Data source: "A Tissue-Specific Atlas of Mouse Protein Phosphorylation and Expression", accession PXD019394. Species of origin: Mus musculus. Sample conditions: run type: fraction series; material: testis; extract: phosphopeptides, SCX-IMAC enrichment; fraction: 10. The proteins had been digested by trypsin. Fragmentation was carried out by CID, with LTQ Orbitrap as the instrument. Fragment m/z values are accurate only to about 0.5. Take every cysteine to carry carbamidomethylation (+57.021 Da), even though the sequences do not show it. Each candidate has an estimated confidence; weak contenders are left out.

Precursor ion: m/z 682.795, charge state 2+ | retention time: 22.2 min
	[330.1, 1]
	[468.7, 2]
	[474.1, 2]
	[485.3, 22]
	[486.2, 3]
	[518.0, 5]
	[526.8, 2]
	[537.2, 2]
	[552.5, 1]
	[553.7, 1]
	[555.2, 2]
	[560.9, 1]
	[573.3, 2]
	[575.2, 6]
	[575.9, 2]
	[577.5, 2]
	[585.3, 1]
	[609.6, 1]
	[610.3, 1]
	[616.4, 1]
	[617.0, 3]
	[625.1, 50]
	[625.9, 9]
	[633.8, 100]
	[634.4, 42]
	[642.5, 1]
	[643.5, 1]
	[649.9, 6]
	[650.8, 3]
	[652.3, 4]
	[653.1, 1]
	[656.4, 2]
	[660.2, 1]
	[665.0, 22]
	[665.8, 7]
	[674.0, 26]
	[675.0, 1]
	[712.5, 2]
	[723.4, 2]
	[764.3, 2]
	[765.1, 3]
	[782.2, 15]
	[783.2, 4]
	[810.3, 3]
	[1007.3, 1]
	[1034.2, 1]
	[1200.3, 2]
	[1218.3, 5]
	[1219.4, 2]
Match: NTDSHSAS(+79.97)PQLK
ID confidence: 98%
Elemental formula: C52H86N17O24P | Explained intensity: 50% | Cleavages seen: 4 of 11 | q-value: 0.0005 | Source protein: DNA topoisomerase 2-binding protein 1 (Topbp1, Q6ZQF0) | Protein positions: 883-894 | Residues the ladder does not order: N1-T2, D3-H5, S6-A7, P9-K12
Interpreted peaks: 485.3 -> y4; 652.3 -> y5; 810.3 -> y7; 575.2 -> y10++; 555.2 -> b5; 468.7 -> y9-H3PO4++; 782.2 -> b8-H3PO4; 1007.3 -> b10-H3PO4; 633.8 -> precursor-H3PO4++; 674.0 -> precursor-H2O++; 486.2 -> y4 M+1; 653.1 -> y5 M+1; 783.2 -> b8-H3PO4 M+1